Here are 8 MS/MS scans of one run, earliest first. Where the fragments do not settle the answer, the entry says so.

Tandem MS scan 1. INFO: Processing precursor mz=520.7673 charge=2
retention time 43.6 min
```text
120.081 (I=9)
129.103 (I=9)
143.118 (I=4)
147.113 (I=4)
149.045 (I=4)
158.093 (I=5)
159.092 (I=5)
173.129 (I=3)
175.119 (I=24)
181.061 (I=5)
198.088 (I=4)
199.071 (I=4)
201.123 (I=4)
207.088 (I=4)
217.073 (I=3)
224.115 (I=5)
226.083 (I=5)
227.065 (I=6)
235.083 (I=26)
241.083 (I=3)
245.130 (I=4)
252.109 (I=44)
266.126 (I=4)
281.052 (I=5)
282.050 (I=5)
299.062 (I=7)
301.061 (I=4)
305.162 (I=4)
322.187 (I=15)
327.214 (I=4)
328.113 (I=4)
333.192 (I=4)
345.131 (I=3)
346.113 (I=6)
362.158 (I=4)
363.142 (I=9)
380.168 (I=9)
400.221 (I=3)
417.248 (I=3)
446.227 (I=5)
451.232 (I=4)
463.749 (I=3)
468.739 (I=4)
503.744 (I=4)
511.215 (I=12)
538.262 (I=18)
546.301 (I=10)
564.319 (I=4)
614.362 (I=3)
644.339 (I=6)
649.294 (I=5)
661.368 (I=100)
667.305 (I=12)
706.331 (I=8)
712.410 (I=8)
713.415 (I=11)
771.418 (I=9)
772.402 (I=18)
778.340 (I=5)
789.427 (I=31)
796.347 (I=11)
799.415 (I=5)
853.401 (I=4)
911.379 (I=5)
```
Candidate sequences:
1. NHQPFLER | very strong
Mods: none
Share of listed intensity explained: 57%
Bond coverage: 6 of 7
Matched peaks: 175.119 [y1]; 417.248 [y3]; 564.319 [y4]; 661.368 [y5]; 789.427 [y6]; 463.749 [y7++]; 252.109 [b2]; 380.168 [b3]; 158.093 [y1-NH3]; 400.221 [y3-NH3]; 546.301 [y4-H2O]; 644.339 [y5-NH3]; 771.418 [y6-H2O]; 772.402 [y6-NH3]; 235.083 [b2-NH3]; 362.158 [b3-H2O]; 363.142 [b3-NH3]; 224.115 [a2]; 245.130 [PF internal]; 266.126 [HQ internal]; 120.081 [imm(F)]

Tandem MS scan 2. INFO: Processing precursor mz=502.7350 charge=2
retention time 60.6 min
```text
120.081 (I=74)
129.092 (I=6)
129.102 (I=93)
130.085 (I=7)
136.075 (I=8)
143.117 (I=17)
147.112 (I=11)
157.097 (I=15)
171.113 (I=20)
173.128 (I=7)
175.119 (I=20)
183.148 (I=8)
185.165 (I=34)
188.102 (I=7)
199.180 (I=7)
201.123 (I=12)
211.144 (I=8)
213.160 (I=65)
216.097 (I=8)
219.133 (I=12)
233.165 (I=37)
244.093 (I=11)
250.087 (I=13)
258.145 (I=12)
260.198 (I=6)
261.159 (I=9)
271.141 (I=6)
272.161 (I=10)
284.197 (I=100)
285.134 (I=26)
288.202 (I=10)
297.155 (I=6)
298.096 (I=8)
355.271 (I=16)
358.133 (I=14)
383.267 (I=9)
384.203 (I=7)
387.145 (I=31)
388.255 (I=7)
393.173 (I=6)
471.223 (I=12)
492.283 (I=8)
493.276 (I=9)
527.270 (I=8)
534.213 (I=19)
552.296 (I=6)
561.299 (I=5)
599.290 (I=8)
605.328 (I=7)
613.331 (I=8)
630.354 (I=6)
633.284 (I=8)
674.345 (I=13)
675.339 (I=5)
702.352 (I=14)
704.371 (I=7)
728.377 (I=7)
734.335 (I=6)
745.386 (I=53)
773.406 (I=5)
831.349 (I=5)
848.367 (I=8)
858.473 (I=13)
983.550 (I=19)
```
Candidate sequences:
1. GVNTVFHC(+57.02)A | strong
Mods: carbamidomethylation on C8
Share of listed intensity explained: 27%
Bond coverage: 6 of 8
Matched peaks: 250.087 [y2]; 387.145 [y3]; 534.213 [y4]; 633.284 [y5]; 734.335 [y6]; 848.367 [y7]; 157.097 [b2]; 271.141 [b3]; 831.349 [y7-NH3]; 129.102 [a2]; 384.203 [VFH internal]; 120.081 [imm(F)]

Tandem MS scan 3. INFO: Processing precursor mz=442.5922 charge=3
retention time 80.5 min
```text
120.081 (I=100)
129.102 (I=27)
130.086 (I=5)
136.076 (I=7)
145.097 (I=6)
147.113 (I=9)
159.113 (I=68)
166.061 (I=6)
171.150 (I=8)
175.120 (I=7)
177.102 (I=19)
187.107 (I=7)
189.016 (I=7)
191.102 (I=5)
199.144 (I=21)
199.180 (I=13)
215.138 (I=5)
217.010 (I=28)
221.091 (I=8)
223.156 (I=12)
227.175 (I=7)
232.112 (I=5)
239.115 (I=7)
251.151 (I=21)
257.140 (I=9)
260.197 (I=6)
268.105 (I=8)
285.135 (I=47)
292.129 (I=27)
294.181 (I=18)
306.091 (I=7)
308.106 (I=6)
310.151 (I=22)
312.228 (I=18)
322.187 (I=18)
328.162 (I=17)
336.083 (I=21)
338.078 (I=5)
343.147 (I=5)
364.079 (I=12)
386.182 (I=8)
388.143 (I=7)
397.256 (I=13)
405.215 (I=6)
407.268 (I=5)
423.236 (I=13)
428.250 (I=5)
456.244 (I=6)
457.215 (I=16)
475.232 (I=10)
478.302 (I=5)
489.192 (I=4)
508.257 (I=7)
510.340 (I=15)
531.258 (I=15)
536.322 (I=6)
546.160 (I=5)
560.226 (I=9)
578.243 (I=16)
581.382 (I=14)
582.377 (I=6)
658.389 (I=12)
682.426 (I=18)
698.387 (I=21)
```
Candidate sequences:
1. CKELGITALHIK | strong
Mods: none
Share of listed intensity explained: 16%
Bond coverage: 8 of 11
Matched peaks: 147.113 [y1]; 260.197 [y2]; 397.256 [y3]; 510.340 [y4]; 581.382 [y5]; 682.426 [y6]; 232.112 [b2]; 531.258 [b5]; 129.102 [y1-H2O]; 130.086 [y1-NH3]; 343.147 [b3-H2O]; 457.215 [b4-NH3]

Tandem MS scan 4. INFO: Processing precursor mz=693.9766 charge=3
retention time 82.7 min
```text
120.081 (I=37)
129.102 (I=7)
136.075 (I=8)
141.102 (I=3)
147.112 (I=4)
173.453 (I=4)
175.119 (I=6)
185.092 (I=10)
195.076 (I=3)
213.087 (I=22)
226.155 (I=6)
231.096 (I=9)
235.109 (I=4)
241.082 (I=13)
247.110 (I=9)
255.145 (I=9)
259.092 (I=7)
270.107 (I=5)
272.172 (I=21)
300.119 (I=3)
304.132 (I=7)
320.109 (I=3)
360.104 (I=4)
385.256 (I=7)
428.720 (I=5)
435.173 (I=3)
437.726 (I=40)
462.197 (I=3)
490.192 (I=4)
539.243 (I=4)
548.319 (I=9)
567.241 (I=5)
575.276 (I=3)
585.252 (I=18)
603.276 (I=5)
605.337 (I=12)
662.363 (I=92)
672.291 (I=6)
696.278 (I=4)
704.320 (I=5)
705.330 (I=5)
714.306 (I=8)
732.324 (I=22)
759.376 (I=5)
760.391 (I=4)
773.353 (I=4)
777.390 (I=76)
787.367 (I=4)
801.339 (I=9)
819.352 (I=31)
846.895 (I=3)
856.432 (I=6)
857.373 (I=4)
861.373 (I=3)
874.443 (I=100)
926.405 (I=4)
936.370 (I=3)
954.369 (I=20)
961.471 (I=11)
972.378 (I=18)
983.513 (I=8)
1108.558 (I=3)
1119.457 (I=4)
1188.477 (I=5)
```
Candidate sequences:
1. EEEPKDEDFSPDGGYIPR | very strong
Mods: none
Share of listed intensity explained: 79%
Bond coverage: 12 of 17
Matched peaks: 175.119 [y1]; 272.172 [y2]; 385.256 [y3]; 548.319 [y4]; 605.337 [y5]; 662.363 [y6]; 777.390 [y7]; 874.443 [y8]; 437.726 [y8++]; 961.471 [y9]; 846.895 [y15++]; 259.092 [b2]; 972.378 [b8]; 1119.457 [b9]; 255.145 [y2-NH3]; 759.376 [y7-H2O]; 856.432 [y8-H2O]; 428.720 [y8-H2O++]; 603.276 [y11-H2O++]; 241.082 [b2-H2O]; 954.369 [b8-H2O]; 1188.477 [b10-H2O]; 231.096 [a2]; 185.092 [SP internal]; 213.087 [PD internal]; 226.155 [PK internal]; 235.109 [FS internal]; 270.107 [PDG internal]; 300.119 [SPD internal]; 360.104 [DED internal]; 490.192 [PDGGY internal]; 585.252 [PKDED internal]; 732.324 [PKDEDF internal]; 120.081 [imm(F)]; 136.075 [imm(Y)]

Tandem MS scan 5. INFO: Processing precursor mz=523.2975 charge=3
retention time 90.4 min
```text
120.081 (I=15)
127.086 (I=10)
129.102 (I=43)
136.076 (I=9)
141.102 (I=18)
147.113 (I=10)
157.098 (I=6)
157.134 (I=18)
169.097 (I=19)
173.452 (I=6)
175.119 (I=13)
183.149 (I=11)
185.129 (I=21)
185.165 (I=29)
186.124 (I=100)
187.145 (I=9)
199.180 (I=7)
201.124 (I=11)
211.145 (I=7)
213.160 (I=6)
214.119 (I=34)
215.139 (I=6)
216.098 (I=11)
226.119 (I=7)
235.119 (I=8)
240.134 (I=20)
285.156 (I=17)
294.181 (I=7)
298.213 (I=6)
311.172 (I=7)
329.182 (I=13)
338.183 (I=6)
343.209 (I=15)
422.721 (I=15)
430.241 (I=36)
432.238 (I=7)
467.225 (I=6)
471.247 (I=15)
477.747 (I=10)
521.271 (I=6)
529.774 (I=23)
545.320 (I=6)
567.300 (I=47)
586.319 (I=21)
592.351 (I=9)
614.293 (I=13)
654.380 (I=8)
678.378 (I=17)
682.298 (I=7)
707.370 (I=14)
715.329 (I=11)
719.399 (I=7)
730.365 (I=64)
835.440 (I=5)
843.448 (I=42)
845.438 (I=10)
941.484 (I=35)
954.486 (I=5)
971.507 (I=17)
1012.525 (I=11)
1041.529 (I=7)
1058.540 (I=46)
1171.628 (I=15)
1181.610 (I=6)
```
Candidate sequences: unknown

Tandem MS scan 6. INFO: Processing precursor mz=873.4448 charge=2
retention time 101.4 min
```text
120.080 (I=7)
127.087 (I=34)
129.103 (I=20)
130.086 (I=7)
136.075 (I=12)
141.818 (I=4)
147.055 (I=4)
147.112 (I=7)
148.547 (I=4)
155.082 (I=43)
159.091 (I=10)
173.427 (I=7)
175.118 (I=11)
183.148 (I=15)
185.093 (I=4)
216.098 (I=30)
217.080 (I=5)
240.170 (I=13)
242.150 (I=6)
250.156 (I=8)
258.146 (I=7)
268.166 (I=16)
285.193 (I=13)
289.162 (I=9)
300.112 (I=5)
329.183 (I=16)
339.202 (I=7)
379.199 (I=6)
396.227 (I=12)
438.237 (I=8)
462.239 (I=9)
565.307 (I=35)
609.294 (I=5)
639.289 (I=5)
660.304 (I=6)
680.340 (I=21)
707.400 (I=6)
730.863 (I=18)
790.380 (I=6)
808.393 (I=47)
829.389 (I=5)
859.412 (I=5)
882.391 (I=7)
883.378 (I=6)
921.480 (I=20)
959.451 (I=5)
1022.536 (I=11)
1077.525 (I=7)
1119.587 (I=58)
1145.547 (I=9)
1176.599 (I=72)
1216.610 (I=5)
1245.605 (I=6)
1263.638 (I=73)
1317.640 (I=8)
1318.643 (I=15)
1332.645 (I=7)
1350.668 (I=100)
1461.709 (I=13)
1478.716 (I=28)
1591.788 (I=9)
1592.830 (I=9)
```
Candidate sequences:
1. GPIQSSGPTIQDYLNR | very strong
Mods: none
Share of listed intensity explained: 76%
Bond coverage: 13 of 15
Matched peaks: 175.118 [y1]; 289.162 [y2]; 565.307 [y4]; 680.340 [y5]; 808.393 [y6]; 921.480 [y7]; 1022.536 [y8]; 1119.587 [y9]; 1176.599 [y10]; 1263.638 [y11]; 1350.668 [y12]; 1478.716 [y13]; 1591.788 [y14]; 155.082 [b2]; 268.166 [b3]; 396.227 [b4]; 790.380 [y6-H2O]; 1245.605 [y11-H2O]; 1332.645 [y12-H2O]; 1461.709 [y13-NH3]; 730.863 [y13-H2O++]; 250.156 [b3-H2O]; 379.199 [b4-NH3]; 609.294 [b7-H2O]; 127.087 [a2]; 240.170 [a3]; 216.098 [QS internal]; 242.150 [IQ internal]; 329.183 [IQS internal]; 339.202 [PIQ internal]; 136.075 [imm(Y)]

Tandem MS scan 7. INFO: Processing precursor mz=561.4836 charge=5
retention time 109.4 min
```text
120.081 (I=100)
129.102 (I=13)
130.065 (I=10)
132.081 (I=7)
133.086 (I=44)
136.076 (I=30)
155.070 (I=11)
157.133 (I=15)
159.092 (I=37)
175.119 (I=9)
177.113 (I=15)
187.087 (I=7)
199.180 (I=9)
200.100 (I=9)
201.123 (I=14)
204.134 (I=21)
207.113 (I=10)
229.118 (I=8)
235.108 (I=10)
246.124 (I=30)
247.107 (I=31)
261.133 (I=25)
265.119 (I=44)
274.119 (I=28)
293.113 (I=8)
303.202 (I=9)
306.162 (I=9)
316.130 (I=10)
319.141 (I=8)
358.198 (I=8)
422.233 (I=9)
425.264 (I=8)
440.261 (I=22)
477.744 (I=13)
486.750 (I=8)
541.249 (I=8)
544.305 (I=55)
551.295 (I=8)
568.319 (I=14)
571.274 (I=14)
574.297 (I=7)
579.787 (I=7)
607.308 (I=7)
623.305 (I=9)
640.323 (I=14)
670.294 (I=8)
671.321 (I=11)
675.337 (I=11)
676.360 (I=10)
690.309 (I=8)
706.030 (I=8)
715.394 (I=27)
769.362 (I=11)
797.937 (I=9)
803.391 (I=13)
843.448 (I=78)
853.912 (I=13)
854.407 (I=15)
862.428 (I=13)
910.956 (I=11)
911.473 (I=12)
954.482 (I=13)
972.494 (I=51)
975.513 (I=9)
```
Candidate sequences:
1. GSVEEAVQALIDLHNHDLGENHHLR | strong
Mods: none
Share of listed intensity explained: 8%
Bond coverage: 8 of 24
Matched peaks: 175.119 [y1]; 425.264 [y3]; 676.360 [y5]; 862.428 [y7]; 975.513 [y8]; 671.321 [y11++]; 853.912 [y14++]; 607.308 [y15+++]; 854.407 [y14++ isotope]

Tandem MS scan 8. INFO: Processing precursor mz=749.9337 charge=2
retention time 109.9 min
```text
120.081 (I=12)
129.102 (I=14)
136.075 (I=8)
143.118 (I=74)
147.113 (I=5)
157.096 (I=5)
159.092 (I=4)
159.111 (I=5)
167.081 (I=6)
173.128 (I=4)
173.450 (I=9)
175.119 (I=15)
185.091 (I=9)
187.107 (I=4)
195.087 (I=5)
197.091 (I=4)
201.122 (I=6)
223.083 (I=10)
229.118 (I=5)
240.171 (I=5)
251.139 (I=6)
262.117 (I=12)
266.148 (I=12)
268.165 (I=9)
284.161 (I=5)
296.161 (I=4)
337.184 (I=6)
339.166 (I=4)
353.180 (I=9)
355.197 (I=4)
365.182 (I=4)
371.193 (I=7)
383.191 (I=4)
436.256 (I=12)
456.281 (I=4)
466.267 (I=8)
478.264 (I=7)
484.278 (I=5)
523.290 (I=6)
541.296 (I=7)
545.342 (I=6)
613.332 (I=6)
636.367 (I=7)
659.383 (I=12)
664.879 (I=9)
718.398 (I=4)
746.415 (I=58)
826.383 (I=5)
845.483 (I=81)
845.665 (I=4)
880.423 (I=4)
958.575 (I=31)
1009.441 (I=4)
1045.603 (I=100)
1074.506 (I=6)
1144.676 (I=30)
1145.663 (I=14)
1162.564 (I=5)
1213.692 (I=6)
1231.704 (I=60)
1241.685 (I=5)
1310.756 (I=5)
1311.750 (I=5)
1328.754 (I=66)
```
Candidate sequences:
1. (+57.02)-LPSVSIVSNGSLIR | moderate
Matched peaks: 175.119 [y1]; 545.342 [y5]; 659.383 [y6]; 746.415 [y7]; 845.483 [y8]; 958.575 [y9]; 1045.603 [y10]; 1144.676 [y11]; 1231.704 [y12]; 1328.754 [y13]; 664.879 [y13++]; 268.165 [b2]; 355.197 [b3]; 541.296 [b5]; 1213.692 [y12-H2O]; 337.184 [b3-H2O]; 436.256 [b4-H2O]; 523.290 [b5-H2O]; 636.367 [b6-H2O]; 143.118 [a1]; 240.171 [a2]; 157.096 [PS-CO internal]; 159.111 [SV-CO internal]; 167.081 [PS-H2O internal]; 173.128 [SI-CO internal]; 185.091 [PS internal]; 187.107 [SV internal]; 201.122 [SI internal]; 266.148 [PSV-H2O internal]; 284.161 [PSV internal]; 371.193 [PSVS internal]; 484.278 [PSVSI internal]

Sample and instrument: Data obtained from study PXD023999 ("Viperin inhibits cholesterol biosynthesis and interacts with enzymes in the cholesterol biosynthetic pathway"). Species of origin: Homo sapiens. Sample details: strain: HEK293T; material: cells; genotype: 3x-FLAG-viperin overexpression; treatment: anti-FLAG pull-down; extract: anti-FLAG immunoprecipitation. Proteolysis was carried out with trypsin. Which instrument and fragmentation? Orbitrap Fusion and HCD.